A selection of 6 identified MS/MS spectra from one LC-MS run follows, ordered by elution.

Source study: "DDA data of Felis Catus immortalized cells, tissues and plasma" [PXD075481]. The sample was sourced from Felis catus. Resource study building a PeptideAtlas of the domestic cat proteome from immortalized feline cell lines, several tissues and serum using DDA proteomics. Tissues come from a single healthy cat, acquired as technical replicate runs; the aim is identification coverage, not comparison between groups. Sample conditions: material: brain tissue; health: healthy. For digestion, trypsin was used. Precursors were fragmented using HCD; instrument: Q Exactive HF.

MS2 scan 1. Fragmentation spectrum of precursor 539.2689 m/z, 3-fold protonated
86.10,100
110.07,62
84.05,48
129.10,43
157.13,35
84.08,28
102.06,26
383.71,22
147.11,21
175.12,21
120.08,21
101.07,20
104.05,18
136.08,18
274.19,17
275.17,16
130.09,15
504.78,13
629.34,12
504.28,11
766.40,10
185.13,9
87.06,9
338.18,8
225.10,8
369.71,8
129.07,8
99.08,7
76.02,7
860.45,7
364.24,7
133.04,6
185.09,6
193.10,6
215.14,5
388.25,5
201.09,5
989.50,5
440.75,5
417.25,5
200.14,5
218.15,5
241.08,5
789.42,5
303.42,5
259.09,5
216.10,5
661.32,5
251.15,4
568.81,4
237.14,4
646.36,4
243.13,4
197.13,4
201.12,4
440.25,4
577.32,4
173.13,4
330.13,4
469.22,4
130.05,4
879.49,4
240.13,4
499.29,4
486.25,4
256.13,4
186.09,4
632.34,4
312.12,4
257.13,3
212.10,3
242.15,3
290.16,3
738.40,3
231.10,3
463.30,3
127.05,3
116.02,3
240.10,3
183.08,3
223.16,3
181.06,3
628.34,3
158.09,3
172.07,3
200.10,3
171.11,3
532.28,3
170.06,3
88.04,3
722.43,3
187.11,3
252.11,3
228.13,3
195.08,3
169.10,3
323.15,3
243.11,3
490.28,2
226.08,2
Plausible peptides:
  ALEEALEAKEDLER (0.90)
Matched peaks:
| m/z | ion |
|---|---|
| 84.05 | E-H2O immonium |
| 84.08 | K-NH3 immonium |
| 86.10 | L/I immonium |
| 88.04 | D immonium |
| 102.06 | E immonium |
| 157.13 | a2 |
| 158.09 | y1-NH3 |
| 175.12 | y1 |
| 185.13 | b2 |
| 312.12 | internal-EEA-H2O |
| 330.13 | internal-EEA |
| 417.25 | y3 |
| 486.25 | y8-H2O^2+ |
| 532.28 | y4 |
| 661.32 | y5 |
| 789.42 | y6 |
| 860.45 | y7 |
| 989.50 | y8 |

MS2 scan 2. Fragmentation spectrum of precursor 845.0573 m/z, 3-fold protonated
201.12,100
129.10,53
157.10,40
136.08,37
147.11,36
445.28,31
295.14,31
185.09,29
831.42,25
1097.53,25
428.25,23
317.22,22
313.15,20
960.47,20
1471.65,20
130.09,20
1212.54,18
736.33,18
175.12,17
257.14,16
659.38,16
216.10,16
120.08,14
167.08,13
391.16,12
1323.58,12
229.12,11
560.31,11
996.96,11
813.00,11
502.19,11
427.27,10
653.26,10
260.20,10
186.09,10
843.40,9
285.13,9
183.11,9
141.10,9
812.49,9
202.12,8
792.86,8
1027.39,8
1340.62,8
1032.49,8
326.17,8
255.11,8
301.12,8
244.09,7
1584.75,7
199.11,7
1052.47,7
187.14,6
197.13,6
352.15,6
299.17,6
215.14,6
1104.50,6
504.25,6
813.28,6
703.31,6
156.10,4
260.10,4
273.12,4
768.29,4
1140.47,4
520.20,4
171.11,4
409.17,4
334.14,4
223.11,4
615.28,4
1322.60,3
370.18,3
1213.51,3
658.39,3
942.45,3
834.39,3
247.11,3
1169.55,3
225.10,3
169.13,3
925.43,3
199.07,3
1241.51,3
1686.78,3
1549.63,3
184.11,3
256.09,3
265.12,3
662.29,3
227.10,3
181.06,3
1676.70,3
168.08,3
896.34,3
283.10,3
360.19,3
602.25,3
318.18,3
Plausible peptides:
  DLPSQGSYTLMQDHEGDVDQGLK (0.99)
Matched peaks:
| m/z | ion |
|---|---|
| 129.10 | y1-H2O |
| 130.09 | y1-NH3 |
| 136.08 | Y immonium |
| 147.11 | y1 |
| 157.10 | internal-PS-CO |
| 167.08 | internal-PS-H2O |
| 171.11 | internal-GL |
| 185.09 | internal-PS |
| 186.09 | internal-QG |
| 187.14 | internal-TL-CO |
| 197.13 | internal-TL-H2O |
| 201.12 | a2 |
| 215.14 | internal-TL |
| 216.10 | internal-SQ |
| 229.12 | b2 |
| 244.09 | internal-QD |
| 247.11 | internal-YT-H2O |
| 255.11 | internal-SQG-H2O |
| 260.10 | internal-MQ |
| 260.20 | y2 |
| 265.12 | internal-YT |
| 273.12 | internal-SQG |
| 295.14 | internal-PSQ-H2O |
| 299.17 | internal-QGL |
| 301.12 | internal-DQG |
| 313.15 | internal-PSQ |
| 317.22 | y3 |
| 326.17 | b3 |
| 370.18 | internal-PSQG |
| 409.17 | internal-GSYT |
| 427.27 | y4-H2O |
| 428.25 | y4-NH3 |
| 445.28 | y4 |
| 560.31 | y5 |
| 659.38 | y6 |
| 662.29 | y12-NH3^2+ |
| 736.33 | y13^2+ |
| 792.86 | y14^2+ |
| 831.42 | y8 |
| 834.39 | y15-H2O^2+ |
| 843.40 | y15^2+ |
| 942.45 | y9-H2O |
| 960.47 | y9 |
| 996.96 | y18^2+ |
| 1052.47 | y19-NH3^2+ |
| 1097.53 | y10 |
| 1104.50 | y20^2+ |
| 1212.54 | y11 |
| 1322.60 | y12-H2O |
| 1323.58 | y12-NH3 |
| 1340.62 | y12 |
| 1471.65 | y13 |
| 1584.75 | y14 |

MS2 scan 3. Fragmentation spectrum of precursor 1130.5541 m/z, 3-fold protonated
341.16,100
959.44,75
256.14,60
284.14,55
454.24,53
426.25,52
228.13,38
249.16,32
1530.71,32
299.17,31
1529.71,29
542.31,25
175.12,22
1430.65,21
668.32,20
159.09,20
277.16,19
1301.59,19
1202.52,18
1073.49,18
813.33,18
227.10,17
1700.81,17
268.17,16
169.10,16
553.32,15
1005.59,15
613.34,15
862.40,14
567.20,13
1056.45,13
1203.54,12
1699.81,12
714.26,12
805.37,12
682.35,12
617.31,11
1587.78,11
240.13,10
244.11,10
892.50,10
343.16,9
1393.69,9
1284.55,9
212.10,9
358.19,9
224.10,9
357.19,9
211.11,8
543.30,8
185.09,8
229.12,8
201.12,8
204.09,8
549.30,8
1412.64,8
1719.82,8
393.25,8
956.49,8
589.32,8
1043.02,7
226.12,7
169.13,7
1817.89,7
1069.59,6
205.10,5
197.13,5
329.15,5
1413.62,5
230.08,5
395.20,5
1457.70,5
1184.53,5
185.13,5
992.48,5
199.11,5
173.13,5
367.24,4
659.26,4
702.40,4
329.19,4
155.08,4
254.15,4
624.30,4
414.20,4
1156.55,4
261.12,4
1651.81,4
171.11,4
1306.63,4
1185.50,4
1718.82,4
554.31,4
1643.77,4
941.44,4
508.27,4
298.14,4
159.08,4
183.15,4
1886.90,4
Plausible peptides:
  VQALNDVGFAPEPAVVMGHSGEDLPM(+15.99)VAPGNVR (0.90)
Matched peaks:
| m/z | ion |
|---|---|
| 175.12 | y1 |
| 211.11 | b2-NH3 |
| 228.13 | b2 |
| 299.17 | b3 |
| 542.31 | y5 |
| 613.34 | y6 |
| 624.30 | b6-NH3 |
| 892.50 | y9-CH4SO |
| 956.49 | y9 |
| 1005.59 | y10-CH4SO |
| 1069.59 | y10 |
| 1457.70 | y14 |
| 1651.81 | y16 |
| 1718.82 | y17-CH4SO |
| 1719.82 | y17-CH4SO 13C |

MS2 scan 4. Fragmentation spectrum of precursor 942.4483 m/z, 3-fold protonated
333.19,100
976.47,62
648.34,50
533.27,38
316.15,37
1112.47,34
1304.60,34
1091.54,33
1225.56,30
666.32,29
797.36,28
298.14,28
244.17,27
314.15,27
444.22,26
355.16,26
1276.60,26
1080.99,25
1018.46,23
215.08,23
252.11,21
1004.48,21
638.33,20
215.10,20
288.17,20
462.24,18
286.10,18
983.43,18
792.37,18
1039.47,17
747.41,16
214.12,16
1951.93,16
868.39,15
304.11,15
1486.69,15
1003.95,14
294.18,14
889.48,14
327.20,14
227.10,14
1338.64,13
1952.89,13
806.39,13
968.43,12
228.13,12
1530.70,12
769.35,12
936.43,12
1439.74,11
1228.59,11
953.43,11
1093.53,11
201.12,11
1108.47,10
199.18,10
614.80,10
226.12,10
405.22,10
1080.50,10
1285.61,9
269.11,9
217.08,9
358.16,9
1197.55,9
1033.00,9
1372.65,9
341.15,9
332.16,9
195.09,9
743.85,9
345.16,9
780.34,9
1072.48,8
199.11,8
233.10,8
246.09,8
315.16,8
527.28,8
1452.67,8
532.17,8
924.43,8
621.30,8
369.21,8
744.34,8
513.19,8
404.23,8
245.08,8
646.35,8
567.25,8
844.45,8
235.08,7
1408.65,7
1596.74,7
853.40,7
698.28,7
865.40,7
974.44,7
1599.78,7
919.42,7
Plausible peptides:
  SSEMNVLIPQDGDYREFPVPEQFK (0.90)
Matched peaks:
| m/z | ion |
|---|---|
| 286.10 | b3-H2O |
| 294.18 | y2 |
| 304.11 | b3 |
| 316.15 | y5-NH3^2+ |
| 327.20 | internal-NVL |
| 341.15 | internal-PQD |
| 355.16 | internal-PEQ |
| 404.23 | y3-H2O |
| 405.22 | y3-NH3 |
| 513.19 | internal-PQDGD |
| 532.17 | b5-NH3 |
| 533.27 | y4-H2O |
| 648.34 | y5 |
| 747.41 | y6 |
| 806.39 | y13^2+ |
| 844.45 | y7 |
| 853.40 | b15^2+ |
| 919.42 | y15-NH3^2+ |
| 976.47 | y16^2+ |
| 1033.00 | y17^2+ |
| 1080.50 | b19-H2O^2+ |
| 1080.99 | b19-NH3^2+ |
| 1197.55 | b11-NH3 |
| 1439.74 | y11 |
| 1951.93 | y16 |
Probably mixed in: VDTVNHMADELINSGHSDAATIAEWK (3+, m/z 942.11): b2 215.10, y2 333.19, y3 462.24, y5 646.35, b6 666.32, b7 797.36, b8 868.39, y8 889.48, b9 983.43, y10 1091.54, b10 1112.47, b11 1225.56, y12 1285.61, b12 1338.64, y13 1372.65, b13 1452.67, y14 1486.69, b15 1596.74, y15 1599.78

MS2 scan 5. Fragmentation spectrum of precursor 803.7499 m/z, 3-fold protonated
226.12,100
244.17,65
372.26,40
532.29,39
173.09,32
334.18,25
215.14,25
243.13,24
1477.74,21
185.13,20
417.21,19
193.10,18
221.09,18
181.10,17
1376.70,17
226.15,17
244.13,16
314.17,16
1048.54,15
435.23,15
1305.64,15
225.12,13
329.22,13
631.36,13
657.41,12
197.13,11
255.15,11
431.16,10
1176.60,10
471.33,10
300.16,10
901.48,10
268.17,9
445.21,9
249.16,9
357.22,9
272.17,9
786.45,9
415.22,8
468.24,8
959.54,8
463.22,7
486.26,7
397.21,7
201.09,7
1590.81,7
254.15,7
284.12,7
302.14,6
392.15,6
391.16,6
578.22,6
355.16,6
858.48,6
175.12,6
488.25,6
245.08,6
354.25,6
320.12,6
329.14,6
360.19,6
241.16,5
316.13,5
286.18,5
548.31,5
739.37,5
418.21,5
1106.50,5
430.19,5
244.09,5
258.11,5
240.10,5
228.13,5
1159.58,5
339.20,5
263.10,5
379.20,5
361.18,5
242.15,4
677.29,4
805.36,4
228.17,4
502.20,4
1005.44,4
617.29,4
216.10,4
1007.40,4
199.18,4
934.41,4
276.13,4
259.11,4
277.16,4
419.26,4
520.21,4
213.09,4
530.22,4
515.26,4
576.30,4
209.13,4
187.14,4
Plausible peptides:
  ATAIELGYLTAEQFDEWVKPK (0.99)
Matched peaks:
| m/z | ion |
|---|---|
| 173.09 | b2 |
| 226.12 | b3-H2O |
| 226.15 | y2-H2O |
| 244.13 | b3 |
| 244.17 | y2 |
| 268.17 | internal-TAI-H2O |
| 284.12 | internal-TAE-H2O |
| 286.18 | internal-TAI |
| 300.16 | internal-ELG |
| 302.14 | internal-TAE |
| 314.17 | internal-AIE |
| 329.14 | internal-AEQ |
| 329.22 | a4 |
| 334.18 | internal-LGY |
| 339.20 | b4-H2O |
| 354.25 | y3-H2O |
| 357.22 | b4 |
| 372.26 | y3 |
| 391.16 | internal-QFD |
| 392.15 | internal-FDE |
| 415.22 | internal-TAIE |
| 430.19 | internal-TAEQ |
| 431.16 | internal-DEW |
| 435.23 | internal-GYLT |
| 463.22 | internal-ELGY |
| 468.24 | b5-H2O |
| 471.33 | y4 |
| 486.26 | b5 |
| 520.21 | internal-EQFD |
| 530.22 | internal-DEWV |
| 578.22 | internal-FDEW |
| 657.41 | y5 |
| 739.37 | y12^2+ |
| 786.45 | y6 |
| 901.48 | y7 |
| 1048.54 | y8 |
| 1159.58 | y9-NH3 |
| 1176.60 | y9 |
| 1305.64 | y10 |
| 1376.70 | y11 |
| 1477.74 | y12 |
| 1590.81 | y13 |

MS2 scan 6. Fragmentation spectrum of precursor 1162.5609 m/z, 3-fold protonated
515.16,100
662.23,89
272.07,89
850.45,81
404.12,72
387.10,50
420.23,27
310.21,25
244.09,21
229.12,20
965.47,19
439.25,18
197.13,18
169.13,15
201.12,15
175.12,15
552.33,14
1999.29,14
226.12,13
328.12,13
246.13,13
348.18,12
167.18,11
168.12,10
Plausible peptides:
  (-17.03)-QC(+57.02)DQFVTEYEPVLIEVLVEVM(+15.99)DPSFVC(+57.02)LK (0.90)
Matched peaks:
| m/z | ion |
|---|---|
| 169.13 | internal-PV-CO |
| 197.13 | internal-PV |
| 201.12 | internal-VT |
| 244.09 | internal-DQ |
| 272.07 | b2 |
| 310.21 | internal-PVL |
| 387.10 | b3 |
| 404.12 | internal-C(+57.02)DQ |
| 420.23 | y3 |
| 515.16 | b4 |
| 662.23 | b5 |
| 850.45 | y7 |
| 965.47 | y8 |